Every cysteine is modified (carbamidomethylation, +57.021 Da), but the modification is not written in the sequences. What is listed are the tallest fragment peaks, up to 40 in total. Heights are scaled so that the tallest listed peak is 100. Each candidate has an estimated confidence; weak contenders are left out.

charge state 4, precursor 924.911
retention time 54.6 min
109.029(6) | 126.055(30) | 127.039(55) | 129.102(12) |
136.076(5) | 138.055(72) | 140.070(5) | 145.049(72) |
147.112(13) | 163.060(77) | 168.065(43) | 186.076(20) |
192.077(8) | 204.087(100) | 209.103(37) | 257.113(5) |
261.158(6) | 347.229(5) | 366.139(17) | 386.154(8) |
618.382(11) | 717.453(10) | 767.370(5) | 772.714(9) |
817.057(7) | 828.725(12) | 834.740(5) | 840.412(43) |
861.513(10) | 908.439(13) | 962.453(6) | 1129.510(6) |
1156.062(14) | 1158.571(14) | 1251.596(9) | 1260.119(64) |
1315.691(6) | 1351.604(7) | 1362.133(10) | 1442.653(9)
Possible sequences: {"AHGGSGN(HexNAc2Hex6)FSWSSSSHLVATVTVK at M+2": "90%"}
Modifications: an N-glycan of composition HexNAc2Hex6 on N7 | Calculated mass: 3693.6051 Da | Explained intensity: 54% | Cleavages seen: 5 of 22 | Protein: Nuclear pore membrane glycoprotein 210 (NUP210, Q8TEM1) | Location: 478-500
Matched peaks:
| m/z | ion |
|---|---|
| 147.112 | y_1 |
| 347.229 | y_3 |
| 618.382 | y_6 |
| 717.453 | y_7 |
| 209.103 | b_2 |
| 129.102 | y_1-H2O |
| 138.055 | HexNAc fragment |
| 168.065 | HexNAc-2H2O |
| 186.076 | HexNAc-H2O |
| 204.087 | HexNAc |
| 366.139 | HexHexNAc |
| 772.714 | Y0+++ |
| 840.412 | Y1+++ |
| 1158.571 | Y0++ |
| 1260.119 | Y1++ |

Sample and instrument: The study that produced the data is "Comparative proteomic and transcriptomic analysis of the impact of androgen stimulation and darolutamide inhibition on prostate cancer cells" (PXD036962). Organism(s): Homo sapiens. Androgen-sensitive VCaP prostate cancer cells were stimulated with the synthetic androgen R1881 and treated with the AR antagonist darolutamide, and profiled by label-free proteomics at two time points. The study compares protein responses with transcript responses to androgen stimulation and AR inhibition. Sample conditions: strain: VCaP; material: prostate cancer cell line. Digest: trypsin. The measurements used Q Exactive Plus as the mass spectrometer and HCD for fragmentation.